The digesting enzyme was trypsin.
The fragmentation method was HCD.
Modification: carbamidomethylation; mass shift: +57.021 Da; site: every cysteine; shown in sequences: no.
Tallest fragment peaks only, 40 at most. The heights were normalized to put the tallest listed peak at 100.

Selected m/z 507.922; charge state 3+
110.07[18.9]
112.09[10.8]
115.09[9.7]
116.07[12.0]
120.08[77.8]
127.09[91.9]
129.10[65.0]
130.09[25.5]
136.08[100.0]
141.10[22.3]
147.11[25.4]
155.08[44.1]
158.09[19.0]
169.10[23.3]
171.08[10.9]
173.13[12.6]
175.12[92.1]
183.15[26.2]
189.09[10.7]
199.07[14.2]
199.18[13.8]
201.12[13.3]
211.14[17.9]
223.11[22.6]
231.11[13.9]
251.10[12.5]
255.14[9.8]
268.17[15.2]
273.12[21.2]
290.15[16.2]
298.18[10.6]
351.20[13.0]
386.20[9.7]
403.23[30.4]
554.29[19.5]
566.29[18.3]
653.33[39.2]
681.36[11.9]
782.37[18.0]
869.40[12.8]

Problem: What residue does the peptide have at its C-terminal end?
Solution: The residue is arginine (R).

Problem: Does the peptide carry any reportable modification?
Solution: No, nothing to report.

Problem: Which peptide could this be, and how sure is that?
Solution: APLSANVSESYLDR
Confidence in the match: 99%

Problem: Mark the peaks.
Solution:
175.12,y(1)+
290.15,y(2)+
403.23,y(3)+
566.29,y(4)+
653.33,y(5)+
782.37,y(6)+
869.40,y(7)+
169.10,b(2)+
554.29,b(6)+
158.09,y(1)-NH3+
273.12,y(2)-NH3+
386.20,y(3)-NH3+
351.20,b(4)-H2O+
141.10,a(2)+
173.13,internal LS-CO
183.15,internal PL-CO
201.12,internal LS
211.14,internal PL
223.11,internal SY-CO
251.10,internal SY
298.18,internal PLS
112.09,immonium R-NH3
136.08,immonium Y

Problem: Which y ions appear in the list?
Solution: y1, y2, y3, y4, y5, y6 and y7.